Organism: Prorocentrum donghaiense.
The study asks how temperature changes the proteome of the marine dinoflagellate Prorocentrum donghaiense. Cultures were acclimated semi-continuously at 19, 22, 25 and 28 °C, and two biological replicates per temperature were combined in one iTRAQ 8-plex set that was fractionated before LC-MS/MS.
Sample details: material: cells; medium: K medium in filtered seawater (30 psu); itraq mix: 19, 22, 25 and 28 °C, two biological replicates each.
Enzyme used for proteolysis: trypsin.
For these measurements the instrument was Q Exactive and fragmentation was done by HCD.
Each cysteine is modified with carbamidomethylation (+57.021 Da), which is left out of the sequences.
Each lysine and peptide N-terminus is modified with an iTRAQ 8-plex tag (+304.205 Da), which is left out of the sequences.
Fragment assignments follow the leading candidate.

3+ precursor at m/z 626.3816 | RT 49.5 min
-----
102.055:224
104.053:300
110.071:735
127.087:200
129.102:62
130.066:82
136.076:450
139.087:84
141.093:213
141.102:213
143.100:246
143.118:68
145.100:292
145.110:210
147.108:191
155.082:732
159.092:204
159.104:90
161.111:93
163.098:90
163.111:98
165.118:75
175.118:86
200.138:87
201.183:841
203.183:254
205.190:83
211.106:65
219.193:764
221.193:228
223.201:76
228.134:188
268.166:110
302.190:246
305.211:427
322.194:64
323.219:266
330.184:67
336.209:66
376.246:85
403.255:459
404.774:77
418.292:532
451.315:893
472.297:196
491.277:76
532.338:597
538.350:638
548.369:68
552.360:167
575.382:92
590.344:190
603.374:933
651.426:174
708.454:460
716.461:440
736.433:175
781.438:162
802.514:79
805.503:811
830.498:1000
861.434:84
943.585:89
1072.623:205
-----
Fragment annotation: 451.315 -> y1+, 538.350 -> y2+, 651.426 -> y3+, 708.454 -> y4+, 805.503 -> y5+, 403.255 -> y5++, 418.292 -> b1+, 532.338 -> b2+, 603.374 -> b3+, 716.461 -> b4+, 830.498 -> b5+, 943.585 -> b6+, 1072.623 -> b7+, 575.382 -> a3+, 127.087 -> int PG-CO, 155.082 -> int PG, 200.138 -> int LN-CO, 228.134 -> int LN, 268.166 -> int PGL, 102.055 -> imm E, 305.211 -> intact tag
Peptide call: INALNLEPGLSK (firm)
Monoisotopic mass: 1876.1243 Da
Error: -0.7 ppm
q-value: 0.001
Source protein: Uncharacterized protein (PCOR1329_LOCUS23611, A0ABN9RUF8)
Residues: 48-59
Stretches of unproven order: none